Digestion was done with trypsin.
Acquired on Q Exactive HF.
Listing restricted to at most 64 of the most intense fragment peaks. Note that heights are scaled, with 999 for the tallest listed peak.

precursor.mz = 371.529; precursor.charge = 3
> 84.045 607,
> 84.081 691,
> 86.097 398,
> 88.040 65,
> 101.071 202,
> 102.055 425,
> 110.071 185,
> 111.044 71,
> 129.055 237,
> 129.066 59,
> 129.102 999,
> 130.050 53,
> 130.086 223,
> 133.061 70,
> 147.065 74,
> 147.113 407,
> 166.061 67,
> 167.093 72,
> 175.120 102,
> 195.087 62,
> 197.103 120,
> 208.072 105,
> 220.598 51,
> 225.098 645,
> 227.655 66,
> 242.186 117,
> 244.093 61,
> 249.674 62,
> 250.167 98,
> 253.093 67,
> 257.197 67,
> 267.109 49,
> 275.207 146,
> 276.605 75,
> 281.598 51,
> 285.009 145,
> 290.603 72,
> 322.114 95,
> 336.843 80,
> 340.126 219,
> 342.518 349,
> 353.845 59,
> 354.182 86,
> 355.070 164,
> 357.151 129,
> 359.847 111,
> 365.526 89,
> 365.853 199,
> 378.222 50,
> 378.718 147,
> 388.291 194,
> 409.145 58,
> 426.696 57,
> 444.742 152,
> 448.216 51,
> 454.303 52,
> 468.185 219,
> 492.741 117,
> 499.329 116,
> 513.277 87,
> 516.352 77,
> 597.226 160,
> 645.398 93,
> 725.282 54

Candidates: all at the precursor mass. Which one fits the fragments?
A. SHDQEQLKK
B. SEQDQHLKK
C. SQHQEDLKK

The peptide is SHDQEQLKK (A).

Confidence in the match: 0.99
Labelled peaks:
84.045	imm(E-H2O)
84.081	imm(K-NH3)
86.097	imm(L/I)
88.040	imm(D)
101.071	imm(Q)
102.055	imm(E)
110.071	imm(H)
129.102	y(1)-H2O
130.086	y(1)-NH3
147.113	y(1)
197.103	a(2)
225.098	b(2)
242.186	int(LK)
244.093	int(DQ)
250.167	y(4)-NH3++
253.093	int(HD)
257.197	y(2)-H2O
275.207	y(2)
290.603	b(5)-NH3++
322.114	b(3)-H2O
340.126	b(3)
342.518	y(8)+++
365.526	parent-H2O+++
365.853	parent-NH3+++
378.222	y(6)-H2O++
378.718	y(6)-NH3++
388.291	y(3)
444.742	y(7)++
468.185	b(4)
499.329	y(4)-NH3
513.277	y(8)++
516.352	y(4)
597.226	b(5)
645.398	y(5)
725.282	b(6)